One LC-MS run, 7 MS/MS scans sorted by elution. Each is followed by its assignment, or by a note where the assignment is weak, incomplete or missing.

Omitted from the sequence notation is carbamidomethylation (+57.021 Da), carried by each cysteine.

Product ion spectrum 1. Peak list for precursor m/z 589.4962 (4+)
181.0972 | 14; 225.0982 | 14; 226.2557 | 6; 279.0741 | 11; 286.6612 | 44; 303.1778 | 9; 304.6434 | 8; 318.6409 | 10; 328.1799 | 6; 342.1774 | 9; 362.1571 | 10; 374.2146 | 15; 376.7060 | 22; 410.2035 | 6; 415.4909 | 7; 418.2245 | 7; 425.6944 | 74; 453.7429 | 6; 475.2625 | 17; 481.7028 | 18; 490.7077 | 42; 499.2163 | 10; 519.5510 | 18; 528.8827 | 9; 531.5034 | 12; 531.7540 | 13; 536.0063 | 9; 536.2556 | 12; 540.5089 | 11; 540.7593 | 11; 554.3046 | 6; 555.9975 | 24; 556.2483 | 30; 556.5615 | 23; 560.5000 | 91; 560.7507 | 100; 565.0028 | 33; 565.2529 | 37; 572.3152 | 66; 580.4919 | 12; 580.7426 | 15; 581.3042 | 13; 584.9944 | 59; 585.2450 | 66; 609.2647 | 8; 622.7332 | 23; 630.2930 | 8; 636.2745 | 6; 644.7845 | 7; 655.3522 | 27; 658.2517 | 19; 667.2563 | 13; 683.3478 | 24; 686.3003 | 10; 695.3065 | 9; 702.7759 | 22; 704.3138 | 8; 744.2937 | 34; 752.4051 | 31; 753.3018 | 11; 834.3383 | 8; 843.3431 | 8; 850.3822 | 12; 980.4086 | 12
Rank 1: HSHHHSSST(+79.97)PSAATPT(+79.97)PTAGAR [outside chance]; alternatively HSHHHSSS(+79.97)TPSAATPT(+79.97)PTAGAR [outside chance]; alternatively HSHHHS(+79.97)SSTPSAATPT(+79.97)PTAGAR [outside chance]; alternatively HSHHHSS(+79.97)STPSAATPT(+79.97)PTAGAR [outside chance]
Too few site-determining ions to place the modification firmly.
Identified fragments for the leading candidate:
181.0972 | 14 unassigned; 225.0982 | 14 b2; 226.2557 | 6 unassigned; 279.0741 | 11 T(+79.97)P internal; 286.6612 | 44 y6^2; 303.1778 | 9 y3; 304.6434 | 8 unassigned; 318.6409 | 10 b5^2; 328.1799 | 6 y7-98^2; 342.1774 | 9 unassigned; 362.1571 | 10 b3; 374.2146 | 15 y4; 376.7060 | 22 y8-98^2; 410.2035 | 6 unassigned; 415.4909 | 7 unassigned; 418.2245 | 7 unassigned; 425.6944 | 74 y8^2; 453.7429 | 6 unassigned; 475.2625 | 17 y5; 481.7028 | 18 unassigned; 490.7077 | 42 b9-98^2; 499.2163 | 10 b4; 519.5510 | 18 unassigned; 528.8827 | 9 unassigned; 531.5034 | 12 unassigned; 531.7540 | 13 unassigned; 536.0063 | 9 unassigned; 536.2556 | 12 unassigned; 540.5089 | 11 unassigned; 540.7593 | 11 unassigned; 554.3046 | 6 y6-18; 555.9975 | 24 unassigned; 556.2483 | 30 unassigned; 556.5615 | 23 unassigned; 560.5000 | 91 unassigned; 560.7507 | 100 unassigned; 565.0028 | 33 p-98^4; 565.2529 | 37 p-98^4 13C; 572.3152 | 66 y6; 580.4919 | 12 unassigned; 580.7426 | 15 unassigned; 581.3042 | 13 unassigned; 584.9944 | 59 p-18^4; 585.2450 | 66 p-17^4; 609.2647 | 8 unassigned; 622.7332 | 23 b11-18^2; 630.2930 | 8 y13-18^2; 636.2745 | 6 b5; 644.7845 | 7 unassigned; 655.3522 | 27 y7-98; 658.2517 | 19 b12-18^2; 667.2563 | 13 b12^2; 683.3478 | 24 unassigned; 686.3003 | 10 unassigned; 695.3065 | 9 unassigned; 702.7759 | 22 b13^2; 704.3138 | 8 b14-98^2; 744.2937 | 34 b14-18^2; 752.4051 | 31 y8-98; 753.3018 | 11 b14^2; 834.3383 | 8 unassigned; 843.3431 | 8 b16-98^2; 850.3822 | 12 y8; 980.4086 | 12 b9-98

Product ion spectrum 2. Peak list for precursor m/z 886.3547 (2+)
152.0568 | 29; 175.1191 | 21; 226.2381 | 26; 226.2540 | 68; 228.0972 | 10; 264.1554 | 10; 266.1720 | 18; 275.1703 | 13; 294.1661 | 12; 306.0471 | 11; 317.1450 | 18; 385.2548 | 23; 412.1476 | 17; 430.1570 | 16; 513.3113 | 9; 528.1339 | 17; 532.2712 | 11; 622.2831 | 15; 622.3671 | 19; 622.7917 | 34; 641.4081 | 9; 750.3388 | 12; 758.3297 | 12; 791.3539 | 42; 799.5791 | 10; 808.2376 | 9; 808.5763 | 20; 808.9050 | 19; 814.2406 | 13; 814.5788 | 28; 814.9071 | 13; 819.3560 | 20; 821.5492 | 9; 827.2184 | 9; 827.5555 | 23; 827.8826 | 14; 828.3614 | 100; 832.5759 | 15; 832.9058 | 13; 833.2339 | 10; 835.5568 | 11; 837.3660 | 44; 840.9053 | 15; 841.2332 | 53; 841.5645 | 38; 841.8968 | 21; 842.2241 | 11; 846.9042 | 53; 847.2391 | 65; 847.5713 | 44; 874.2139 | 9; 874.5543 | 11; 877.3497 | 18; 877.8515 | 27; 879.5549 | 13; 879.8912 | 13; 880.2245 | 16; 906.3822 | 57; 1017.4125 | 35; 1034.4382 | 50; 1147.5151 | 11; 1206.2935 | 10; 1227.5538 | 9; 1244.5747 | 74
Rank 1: GTS(+79.97)SDPIQDGSDEQQK [uncertain]; alternatively GTSS(+79.97)DPIQDGSDEQQK [uncertain]; alternatively GT(+79.97)SSDPIQDGSDEQQK [outside chance]
Too few site-determining ions to place the modification firmly.
Protein's organism: Arabidopsis thaliana
Identified fragments for the leading candidate:
152.0568 | 29 unassigned; 175.1191 | 21 unassigned; 226.2381 | 26 unassigned; 226.2540 | 68 unassigned; 228.0972 | 10 b3-98; 264.1554 | 10 unassigned; 266.1720 | 18 unassigned; 275.1703 | 13 y2; 294.1661 | 12 unassigned; 306.0471 | 11 unassigned; 317.1450 | 18 unassigned; 385.2548 | 23 unassigned; 412.1476 | 17 unassigned; 430.1570 | 16 b5-98; 513.3113 | 9 unassigned; 528.1339 | 17 b5; 532.2712 | 11 y4; 622.2831 | 15 unassigned; 622.3671 | 19 unassigned; 622.7917 | 34 y11^2; 641.4081 | 9 unassigned; 750.3388 | 12 unassigned; 758.3297 | 12 y14-98^2; 791.3539 | 42 y7; 799.5791 | 10 unassigned; 808.2376 | 9 unassigned; 808.5763 | 20 unassigned; 808.9050 | 19 unassigned; 814.2406 | 13 unassigned; 814.5788 | 28 unassigned; 814.9071 | 13 unassigned; 819.3560 | 20 unassigned; 821.5492 | 9 unassigned; 827.2184 | 9 unassigned; 827.5555 | 23 unassigned; 827.8826 | 14 unassigned; 828.3614 | 100 unassigned; 832.5759 | 15 unassigned; 832.9058 | 13 unassigned; 833.2339 | 10 unassigned; 835.5568 | 11 unassigned; 837.3660 | 44 p-98^2; 840.9053 | 15 unassigned; 841.2332 | 53 unassigned; 841.5645 | 38 unassigned; 841.8968 | 21 unassigned; 842.2241 | 11 unassigned; 846.9042 | 53 unassigned; 847.2391 | 65 unassigned; 847.5713 | 44 unassigned; 874.2139 | 9 unassigned; 874.5543 | 11 unassigned; 877.3497 | 18 p-18^2; 877.8515 | 27 p-18^2 13C; 879.5549 | 13 unassigned; 879.8912 | 13 unassigned; 880.2245 | 16 unassigned; 906.3822 | 57 y8; 1017.4125 | 35 y9-17; 1034.4382 | 50 y9; 1147.5151 | 11 y10; 1206.2935 | 10 unassigned; 1227.5538 | 9 y11-17; 1244.5747 | 74 y11

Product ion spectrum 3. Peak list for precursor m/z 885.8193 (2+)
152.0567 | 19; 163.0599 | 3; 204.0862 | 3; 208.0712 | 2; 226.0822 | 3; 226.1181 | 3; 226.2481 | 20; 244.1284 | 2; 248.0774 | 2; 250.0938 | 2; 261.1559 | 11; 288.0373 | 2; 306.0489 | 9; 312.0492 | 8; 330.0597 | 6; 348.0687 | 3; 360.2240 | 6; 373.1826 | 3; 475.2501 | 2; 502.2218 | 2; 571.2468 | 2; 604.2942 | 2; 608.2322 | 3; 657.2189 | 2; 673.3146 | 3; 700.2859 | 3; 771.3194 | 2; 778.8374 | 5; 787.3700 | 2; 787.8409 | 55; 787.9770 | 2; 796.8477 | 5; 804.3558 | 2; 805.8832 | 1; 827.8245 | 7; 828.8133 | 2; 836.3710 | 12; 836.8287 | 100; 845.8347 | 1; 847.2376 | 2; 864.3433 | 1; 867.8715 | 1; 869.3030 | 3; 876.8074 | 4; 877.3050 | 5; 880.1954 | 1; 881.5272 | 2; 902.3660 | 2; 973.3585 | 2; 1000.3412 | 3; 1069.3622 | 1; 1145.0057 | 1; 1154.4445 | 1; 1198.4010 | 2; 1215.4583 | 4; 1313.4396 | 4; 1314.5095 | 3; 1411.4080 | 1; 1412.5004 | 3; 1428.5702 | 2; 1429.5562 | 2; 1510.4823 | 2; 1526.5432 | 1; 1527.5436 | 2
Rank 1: RTDES(+79.97)EAMS(+79.97)EDVNK [secure]
Mods: phosphorylation on S5 and phosphorylation on S9
Chemical formula: C62H105N19O35P2S
Matched intensity: 47%
Identified fragments:
152.0567 | 19 unassigned; 163.0599 | 3 unassigned; 204.0862 | 3 unassigned; 208.0712 | 2 unassigned; 226.0822 | 3 unassigned; 226.1181 | 3 unassigned; 226.2481 | 20 unassigned; 244.1284 | 2 y2-17; 248.0774 | 2 unassigned; 250.0938 | 2 unassigned; 261.1559 | 11 y2; 288.0373 | 2 unassigned; 306.0489 | 9 unassigned; 312.0492 | 8 unassigned; 330.0597 | 6 unassigned; 348.0687 | 3 unassigned; 360.2240 | 6 y3; 373.1826 | 3 b3; 475.2501 | 2 y4; 502.2218 | 2 b4; 571.2468 | 2 b5-98; 604.2942 | 2 y5; 608.2322 | 3 unassigned; 657.2189 | 2 b11-98^2; 673.3146 | 3 y6-98; 700.2859 | 3 b6-98; 771.3194 | 2 b7-98; 778.8374 | 5 unassigned; 787.3700 | 2 unassigned; 787.8409 | 55 unassigned; 787.9770 | 2 unassigned; 796.8477 | 5 unassigned; 804.3558 | 2 y7-98; 805.8832 | 1 unassigned; 827.8245 | 7 unassigned; 828.8133 | 2 unassigned; 836.3710 | 12 unassigned; 836.8287 | 100 p-98^2; 845.8347 | 1 unassigned; 847.2376 | 2 unassigned; 864.3433 | 1 unassigned; 867.8715 | 1 unassigned; 869.3030 | 3 b7; 876.8074 | 4 p-18^2; 877.3050 | 5 p-17^2; 880.1954 | 1 unassigned; 881.5272 | 2 unassigned; 902.3660 | 2 b8-98; 973.3585 | 2 y8; 1000.3412 | 3 b8; 1069.3622 | 1 b9-98; 1145.0057 | 1 unassigned; 1154.4445 | 1 unassigned; 1198.4010 | 2 b10-98; 1215.4583 | 4 unassigned; 1313.4396 | 4 b11-98; 1314.5095 | 3 unassigned; 1411.4080 | 1 b11; 1412.5004 | 3 b12-98; 1428.5702 | 2 unassigned; 1429.5562 | 2 unassigned; 1510.4823 | 2 b12; 1526.5432 | 1 b13-98; 1527.5436 | 2 b13-98 13C

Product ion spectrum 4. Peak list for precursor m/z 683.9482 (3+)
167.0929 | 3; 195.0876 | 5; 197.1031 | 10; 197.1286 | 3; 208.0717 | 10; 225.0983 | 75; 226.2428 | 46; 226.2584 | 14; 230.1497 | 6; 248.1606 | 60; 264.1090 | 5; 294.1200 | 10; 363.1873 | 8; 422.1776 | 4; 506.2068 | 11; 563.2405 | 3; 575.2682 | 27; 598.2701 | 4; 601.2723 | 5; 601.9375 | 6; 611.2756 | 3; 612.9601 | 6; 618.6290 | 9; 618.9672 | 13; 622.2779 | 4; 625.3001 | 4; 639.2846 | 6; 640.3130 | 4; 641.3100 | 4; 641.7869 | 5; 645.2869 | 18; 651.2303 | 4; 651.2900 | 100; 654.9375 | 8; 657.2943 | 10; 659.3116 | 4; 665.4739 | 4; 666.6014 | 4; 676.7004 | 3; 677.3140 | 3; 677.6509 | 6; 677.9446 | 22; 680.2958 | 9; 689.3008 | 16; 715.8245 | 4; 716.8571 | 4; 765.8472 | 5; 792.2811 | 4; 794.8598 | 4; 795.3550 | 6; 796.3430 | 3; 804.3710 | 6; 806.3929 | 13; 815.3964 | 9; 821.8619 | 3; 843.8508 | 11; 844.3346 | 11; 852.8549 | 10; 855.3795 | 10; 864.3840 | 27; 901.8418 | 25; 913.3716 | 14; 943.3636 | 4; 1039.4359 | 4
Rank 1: SHS(+79.97)QTFSRPLSS(+79.97)PDDTK [favoured]; alternatively SHS(+79.97)QTFSRPLS(+79.97)SPDDTK [outside chance]
Too few site-determining ions to place the modification firmly.
Identified fragments for the leading candidate:
167.0929 | 3 unassigned; 195.0876 | 5 unassigned; 197.1031 | 10 a2; 197.1286 | 3 unassigned; 208.0717 | 10 unassigned; 225.0983 | 75 b2; 226.2428 | 46 unassigned; 226.2584 | 14 unassigned; 230.1497 | 6 y2-18; 248.1606 | 60 y2; 264.1090 | 5 unassigned; 294.1200 | 10 b3-98; 363.1873 | 8 y3; 422.1776 | 4 b4-98; 506.2068 | 11 b8^2; 563.2405 | 3 unassigned; 575.2682 | 27 y5; 598.2701 | 4 y10^2; 601.2723 | 5 unassigned; 601.9375 | 6 unassigned; 611.2756 | 3 b10^2; 612.9601 | 6 unassigned; 618.6290 | 9 unassigned; 618.9672 | 13 unassigned; 622.2779 | 4 unassigned; 625.3001 | 4 unassigned; 639.2846 | 6 unassigned; 640.3130 | 4 unassigned; 641.3100 | 4 unassigned; 641.7869 | 5 y11^2; 645.2869 | 18 unassigned; 651.2303 | 4 unassigned; 651.2900 | 100 p-98^3; 654.9375 | 8 y16^3; 657.2943 | 10 unassigned; 659.3116 | 4 unassigned; 665.4739 | 4 unassigned; 666.6014 | 4 unassigned; 676.7004 | 3 unassigned; 677.3140 | 3 unassigned; 677.6509 | 6 unassigned; 677.9446 | 22 p-18^3; 680.2958 | 9 unassigned; 689.3008 | 16 b12-98^2; 715.8245 | 4 unassigned; 716.8571 | 4 y13-98^2; 765.8472 | 5 y13^2; 792.2811 | 4 unassigned; 794.8598 | 4 unassigned; 795.3550 | 6 unassigned; 796.3430 | 3 unassigned; 804.3710 | 6 unassigned; 806.3929 | 13 unassigned; 815.3964 | 9 unassigned; 821.8619 | 3 unassigned; 843.8508 | 11 unassigned; 844.3346 | 11 b14^2; 852.8549 | 10 b15-98^2; 855.3795 | 10 unassigned; 864.3840 | 27 y15-98^2; 901.8418 | 25 b15^2; 913.3716 | 14 y15^2; 943.3636 | 4 b16-18^2; 1039.4359 | 4 y9

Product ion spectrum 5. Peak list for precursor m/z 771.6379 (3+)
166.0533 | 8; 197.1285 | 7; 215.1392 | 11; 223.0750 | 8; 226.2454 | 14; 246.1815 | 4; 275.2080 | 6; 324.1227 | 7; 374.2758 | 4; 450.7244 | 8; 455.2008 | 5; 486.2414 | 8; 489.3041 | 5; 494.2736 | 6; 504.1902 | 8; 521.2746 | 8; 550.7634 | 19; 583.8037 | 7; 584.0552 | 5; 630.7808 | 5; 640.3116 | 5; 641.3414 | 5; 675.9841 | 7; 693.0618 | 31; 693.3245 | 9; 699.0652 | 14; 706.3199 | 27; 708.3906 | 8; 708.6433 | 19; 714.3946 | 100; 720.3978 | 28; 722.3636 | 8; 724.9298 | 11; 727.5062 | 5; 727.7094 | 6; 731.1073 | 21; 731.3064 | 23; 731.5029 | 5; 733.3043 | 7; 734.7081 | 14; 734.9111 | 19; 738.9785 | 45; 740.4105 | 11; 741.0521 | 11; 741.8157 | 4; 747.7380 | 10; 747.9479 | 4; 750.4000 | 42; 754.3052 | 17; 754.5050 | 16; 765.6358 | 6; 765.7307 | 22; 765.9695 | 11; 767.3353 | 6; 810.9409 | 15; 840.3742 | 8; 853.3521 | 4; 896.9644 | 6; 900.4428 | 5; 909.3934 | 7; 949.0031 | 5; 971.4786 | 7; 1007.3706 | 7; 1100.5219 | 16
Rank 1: KLDHFVCAECS(+79.97)S(+79.97)DDDVKK [secure]
Mods: phosphorylation on S11 and phosphorylation on S12
Chemical formula: C89H143N25O39P2S2
Matched intensity: 21%
Identified fragments:
166.0533 | 8 unassigned; 197.1285 | 7 unassigned; 215.1392 | 11 unassigned; 223.0750 | 8 unassigned; 226.2454 | 14 unassigned; 246.1815 | 4 unassigned; 275.2080 | 6 y2; 324.1227 | 7 unassigned; 374.2758 | 4 y3; 450.7244 | 8 b7^2; 455.2008 | 5 unassigned; 486.2414 | 8 b8^2; 489.3041 | 5 y4; 494.2736 | 6 b4; 504.1902 | 8 unassigned; 521.2746 | 8 unassigned; 550.7634 | 19 b9^2; 583.8037 | 7 unassigned; 584.0552 | 5 unassigned; 630.7808 | 5 b10^2; 640.3116 | 5 unassigned; 641.3414 | 5 b5; 675.9841 | 7 unassigned; 693.0618 | 31 unassigned; 693.3245 | 9 unassigned; 699.0652 | 14 unassigned; 706.3199 | 27 unassigned; 708.3906 | 8 unassigned; 708.6433 | 19 unassigned; 714.3946 | 100 unassigned; 720.3978 | 28 unassigned; 722.3636 | 8 unassigned; 724.9298 | 11 unassigned; 727.5062 | 5 unassigned; 727.7094 | 6 unassigned; 731.1073 | 21 unassigned; 731.3064 | 23 unassigned; 731.5029 | 5 unassigned; 733.3043 | 7 unassigned; 734.7081 | 14 unassigned; 734.9111 | 19 unassigned; 738.9785 | 45 p-98^3; 740.4105 | 11 b6; 741.0521 | 11 unassigned; 741.8157 | 4 unassigned; 747.7380 | 10 unassigned; 747.9479 | 4 unassigned; 750.4000 | 42 unassigned; 754.3052 | 17 unassigned; 754.5050 | 16 unassigned; 765.6358 | 6 p-18^3; 765.7307 | 22 unassigned; 765.9695 | 11 p-17^3; 767.3353 | 6 unassigned; 810.9409 | 15 unassigned; 840.3742 | 8 unassigned; 853.3521 | 4 unassigned; 896.9644 | 6 unassigned; 900.4428 | 5 b7; 909.3934 | 7 unassigned; 949.0031 | 5 unassigned; 971.4786 | 7 b8; 1007.3706 | 7 unassigned; 1100.5219 | 16 b9

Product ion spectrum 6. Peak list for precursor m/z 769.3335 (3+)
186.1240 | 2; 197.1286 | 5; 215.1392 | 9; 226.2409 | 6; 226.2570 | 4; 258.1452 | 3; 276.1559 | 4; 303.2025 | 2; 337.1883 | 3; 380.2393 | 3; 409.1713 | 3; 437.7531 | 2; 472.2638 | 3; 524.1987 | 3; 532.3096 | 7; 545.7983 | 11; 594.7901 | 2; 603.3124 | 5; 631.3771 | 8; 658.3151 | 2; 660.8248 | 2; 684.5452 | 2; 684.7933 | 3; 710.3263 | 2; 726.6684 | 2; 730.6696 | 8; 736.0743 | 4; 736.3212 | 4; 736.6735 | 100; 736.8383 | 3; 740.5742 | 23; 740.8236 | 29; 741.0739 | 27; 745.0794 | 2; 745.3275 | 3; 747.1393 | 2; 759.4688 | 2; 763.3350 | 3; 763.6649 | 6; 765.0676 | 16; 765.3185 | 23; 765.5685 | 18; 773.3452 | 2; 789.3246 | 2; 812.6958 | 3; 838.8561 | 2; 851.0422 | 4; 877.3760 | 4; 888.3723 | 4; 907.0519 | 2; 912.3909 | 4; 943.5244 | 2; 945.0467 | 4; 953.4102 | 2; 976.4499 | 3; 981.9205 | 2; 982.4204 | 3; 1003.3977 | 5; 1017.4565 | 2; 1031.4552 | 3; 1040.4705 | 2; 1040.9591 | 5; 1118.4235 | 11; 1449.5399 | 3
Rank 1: KGTQQDDDDDFS(+79.97)DKVSAAGVK [secure]
Mods: phosphorylation on S12
Chemical formula: C91H145N26O42P
Matched intensity: 46%
Identified fragments:
186.1240 | 2 b2; 197.1286 | 5 unassigned; 215.1392 | 9 unassigned; 226.2409 | 6 unassigned; 226.2570 | 4 unassigned; 258.1452 | 3 y6-17^2; 276.1559 | 4 unassigned; 303.2025 | 2 y3; 337.1883 | 3 unassigned; 380.2393 | 3 y8^2; 409.1713 | 3 unassigned; 437.7531 | 2 y9^2; 472.2638 | 3 y10-98^2; 524.1987 | 3 unassigned; 532.3096 | 7 y6; 545.7983 | 11 y11-98^2; 594.7901 | 2 y11^2; 603.3124 | 5 y12-98^2; 631.3771 | 8 y7; 658.3151 | 2 b6; 660.8248 | 2 y13-98^2; 684.5452 | 2 unassigned; 684.7933 | 3 unassigned; 710.3263 | 2 unassigned; 726.6684 | 2 unassigned; 730.6696 | 8 unassigned; 736.0743 | 4 unassigned; 736.3212 | 4 unassigned; 736.6735 | 100 p-98^3; 736.8383 | 3 unassigned; 740.5742 | 23 unassigned; 740.8236 | 29 unassigned; 741.0739 | 27 unassigned; 745.0794 | 2 unassigned; 745.3275 | 3 unassigned; 747.1393 | 2 unassigned; 759.4688 | 2 y8; 763.3350 | 3 p-18^3; 763.6649 | 6 p-18^3 13C; 765.0676 | 16 unassigned; 765.3185 | 23 unassigned; 765.5685 | 18 unassigned; 773.3452 | 2 b7; 789.3246 | 2 b14-98^2; 812.6958 | 3 unassigned; 838.8561 | 2 b15-98^2; 851.0422 | 4 unassigned; 877.3760 | 4 unassigned; 888.3723 | 4 b8; 907.0519 | 2 unassigned; 912.3909 | 4 unassigned; 943.5244 | 2 y10-98; 945.0467 | 4 unassigned; 953.4102 | 2 b18-98^2; 976.4499 | 3 unassigned; 981.9205 | 2 b19-98^2; 982.4204 | 3 b19-98^2 13C; 1003.3977 | 5 b9; 1017.4565 | 2 unassigned; 1031.4552 | 3 b20-98^2; 1040.4705 | 2 unassigned; 1040.9591 | 5 unassigned; 1118.4235 | 11 b10; 1449.5399 | 3 b13-98

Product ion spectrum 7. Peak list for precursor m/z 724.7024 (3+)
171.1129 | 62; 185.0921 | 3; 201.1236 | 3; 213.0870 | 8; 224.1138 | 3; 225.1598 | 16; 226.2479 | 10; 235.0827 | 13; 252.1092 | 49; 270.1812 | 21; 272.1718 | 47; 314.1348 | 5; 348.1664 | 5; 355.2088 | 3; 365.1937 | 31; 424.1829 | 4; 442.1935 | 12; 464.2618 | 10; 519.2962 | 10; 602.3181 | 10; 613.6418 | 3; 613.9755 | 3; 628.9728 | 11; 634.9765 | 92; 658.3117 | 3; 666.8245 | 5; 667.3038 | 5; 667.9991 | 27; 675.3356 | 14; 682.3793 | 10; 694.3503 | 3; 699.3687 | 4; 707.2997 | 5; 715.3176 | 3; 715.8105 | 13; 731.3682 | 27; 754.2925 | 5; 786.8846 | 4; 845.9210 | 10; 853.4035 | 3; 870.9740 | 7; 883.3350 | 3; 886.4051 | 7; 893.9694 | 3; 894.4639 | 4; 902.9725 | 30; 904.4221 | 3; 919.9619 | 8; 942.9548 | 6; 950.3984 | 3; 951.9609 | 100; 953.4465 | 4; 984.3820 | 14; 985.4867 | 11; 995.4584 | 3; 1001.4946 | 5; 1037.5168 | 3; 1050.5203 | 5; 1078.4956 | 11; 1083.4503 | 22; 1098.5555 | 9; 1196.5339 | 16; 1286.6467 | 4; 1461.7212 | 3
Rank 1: VAVPDTQPLSNPPRT(+79.97)PM(+15.99)KK [probable]
Mods: phosphorylation on T15 and oxidation on M17
Chemical formula: C91H155N26O31PS
Matched intensity: 52%
Protein's organism: Arabidopsis thaliana
Identified fragments:
171.1129 | 62 b2; 185.0921 | 3 unassigned; 201.1236 | 3 unassigned; 213.0870 | 8 unassigned; 224.1138 | 3 unassigned; 225.1598 | 16 unassigned; 226.2479 | 10 unassigned; 235.0827 | 13 unassigned; 252.1092 | 49 unassigned; 270.1812 | 21 b3; 272.1718 | 47 unassigned; 314.1348 | 5 PDT internal; 348.1664 | 5 unassigned; 355.2088 | 3 unassigned; 365.1937 | 31 unassigned; 424.1829 | 4 unassigned; 442.1935 | 12 PDTQ internal; 464.2618 | 10 unassigned; 519.2962 | 10 y4; 602.3181 | 10 unassigned; 613.6418 | 3 unassigned; 613.9755 | 3 unassigned; 628.9728 | 11 unassigned; 634.9765 | 92 y16^3; 658.3117 | 3 unassigned; 666.8245 | 5 unassigned; 667.3038 | 5 unassigned; 667.9991 | 27 y17^3; 675.3356 | 14 unassigned; 682.3793 | 10 y12-98^2; 694.3503 | 3 unassigned; 699.3687 | 4 y12-64^2; 707.2997 | 5 unassigned; 715.3176 | 3 unassigned; 715.8105 | 13 unassigned; 731.3682 | 27 y12^2; 754.2925 | 5 unassigned; 786.8846 | 4 y13-17^2; 845.9210 | 10 y14^2; 853.4035 | 3 unassigned; 870.9740 | 7 unassigned; 883.3350 | 3 unassigned; 886.4051 | 7 unassigned; 893.9694 | 3 unassigned; 894.4639 | 4 unassigned; 902.9725 | 30 y16-98^2; 904.4221 | 3 unassigned; 919.9619 | 8 y16-64^2; 942.9548 | 6 y16-18^2; 950.3984 | 3 unassigned; 951.9609 | 100 y16^2; 953.4465 | 4 unassigned; 984.3820 | 14 unassigned; 985.4867 | 11 unassigned; 995.4584 | 3 unassigned; 1001.4946 | 5 y17^2; 1037.5168 | 3 unassigned; 1050.5203 | 5 y8; 1078.4956 | 11 unassigned; 1083.4503 | 22 unassigned; 1098.5555 | 9 unassigned; 1196.5339 | 16 unassigned; 1286.6467 | 4 unassigned; 1461.7212 | 3 y12

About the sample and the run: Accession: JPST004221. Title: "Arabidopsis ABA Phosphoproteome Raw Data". The sample originates from Arabidopsis thaliana. Experimental condition: strain: Col-0; genotype: wild type; material: shoot; treatment: abscisic acid (ABA); dose: 50 µM; time: 90 min; extract: phosphopeptide enrichment (HAMMOC). The protease here was trypsin. The instrument in this experiment was Q Exactive; ions were fragmented by HCD.